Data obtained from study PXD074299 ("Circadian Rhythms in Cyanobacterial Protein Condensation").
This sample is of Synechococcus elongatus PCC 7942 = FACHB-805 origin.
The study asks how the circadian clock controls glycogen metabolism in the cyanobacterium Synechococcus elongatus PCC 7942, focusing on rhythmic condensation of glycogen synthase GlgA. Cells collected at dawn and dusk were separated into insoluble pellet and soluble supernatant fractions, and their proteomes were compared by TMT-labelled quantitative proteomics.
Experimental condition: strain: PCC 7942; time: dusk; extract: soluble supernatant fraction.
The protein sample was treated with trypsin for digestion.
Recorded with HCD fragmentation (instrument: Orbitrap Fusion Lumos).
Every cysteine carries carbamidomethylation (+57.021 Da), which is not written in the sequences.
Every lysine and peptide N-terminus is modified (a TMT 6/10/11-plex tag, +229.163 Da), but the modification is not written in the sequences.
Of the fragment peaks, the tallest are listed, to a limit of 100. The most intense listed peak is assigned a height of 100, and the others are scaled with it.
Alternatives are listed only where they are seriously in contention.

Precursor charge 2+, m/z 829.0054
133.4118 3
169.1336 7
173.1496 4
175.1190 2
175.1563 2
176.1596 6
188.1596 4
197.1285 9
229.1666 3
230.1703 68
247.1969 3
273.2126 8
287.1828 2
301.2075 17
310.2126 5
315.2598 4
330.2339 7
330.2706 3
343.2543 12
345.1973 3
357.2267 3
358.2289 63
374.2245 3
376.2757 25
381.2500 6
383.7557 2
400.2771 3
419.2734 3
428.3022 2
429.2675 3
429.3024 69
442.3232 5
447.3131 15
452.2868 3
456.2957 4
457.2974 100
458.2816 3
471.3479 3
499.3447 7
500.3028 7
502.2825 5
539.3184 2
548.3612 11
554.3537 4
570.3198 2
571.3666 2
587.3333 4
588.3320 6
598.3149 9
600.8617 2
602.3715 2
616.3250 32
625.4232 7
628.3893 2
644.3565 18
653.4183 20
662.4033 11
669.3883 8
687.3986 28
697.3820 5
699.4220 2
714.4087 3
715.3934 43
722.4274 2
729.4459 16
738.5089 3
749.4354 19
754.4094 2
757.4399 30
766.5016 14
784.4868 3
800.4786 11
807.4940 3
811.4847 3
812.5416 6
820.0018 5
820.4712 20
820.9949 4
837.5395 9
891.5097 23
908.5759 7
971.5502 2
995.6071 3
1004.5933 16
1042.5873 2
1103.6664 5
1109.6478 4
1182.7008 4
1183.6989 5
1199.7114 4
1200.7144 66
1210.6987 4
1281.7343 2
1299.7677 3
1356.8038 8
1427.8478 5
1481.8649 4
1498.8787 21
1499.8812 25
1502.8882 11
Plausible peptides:
- AGVPVLAASNTAK [99%]
Theoretical neutral mass: 1655.9976 Da
Precursor mass error: -0.8 ppm
Matched intensity: 61%
Bonds covered: 12 of 12
From protein: Branched-chain amino-acid ABC transport system periplasmic binding protein (SEA0029, Q935X0)
Taxon: Synechococcus elongatus
What each peak is: 169.13: internal-VP-CO, 197.13: internal-VP, 230.17: intact tag, 273.21: a1, 301.21: b1, 310.21: internal-PVL, 330.23: a2, 358.23: b2, 376.28: y1, 381.25: internal-PVLA, 429.30: a3, 447.31: y2, 452.29: internal-PVLAA, 457.30: b3, 539.32: internal-PVLAAS, 548.36: y3, 554.35: b4, 600.86: y10++, 625.42: a5, 653.42: b5, 662.40: y4, 738.51: a6, 749.44: y5, 766.50: b6, 820.00: precursor-H2O++, 820.47: y6, 837.54: b7, 891.51: y7, 908.58: b8, 995.61: b9, 1004.59: y8, 1103.67: y9, 1109.65: b10, 1182.70: y10-H2O, 1183.70: y10-NH3, 1200.71: y10, 1210.70: b11, 1281.73: b12, 1356.80: y12